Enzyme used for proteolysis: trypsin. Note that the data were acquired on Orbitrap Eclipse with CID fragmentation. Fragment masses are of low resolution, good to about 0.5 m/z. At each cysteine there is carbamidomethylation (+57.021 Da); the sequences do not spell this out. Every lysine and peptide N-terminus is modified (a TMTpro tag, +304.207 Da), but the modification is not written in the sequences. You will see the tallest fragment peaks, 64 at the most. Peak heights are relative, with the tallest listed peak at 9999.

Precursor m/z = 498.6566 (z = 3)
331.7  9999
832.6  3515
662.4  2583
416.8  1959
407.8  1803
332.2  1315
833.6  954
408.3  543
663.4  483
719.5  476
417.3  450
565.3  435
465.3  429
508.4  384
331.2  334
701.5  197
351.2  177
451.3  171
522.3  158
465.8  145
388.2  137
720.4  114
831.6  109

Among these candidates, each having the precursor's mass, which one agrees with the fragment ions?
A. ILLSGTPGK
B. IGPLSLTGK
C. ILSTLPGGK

C
The number of matched b and y ions is 2 for A, 2 for B and 8 for C.

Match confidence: confident
Annotated peaks: y(2) = 508.4, y(3) = 565.3, y(4) = 662.4, y(4)++ = 331.7, b(4) = 719.5, b(5) = 832.6, b(5)++ = 416.8, b(6)++ = 465.3, b(5)-H2O++ = 407.8, y(4) iso1 = 663.4, b(4) iso1 = 720.4, b(5) iso1 = 833.6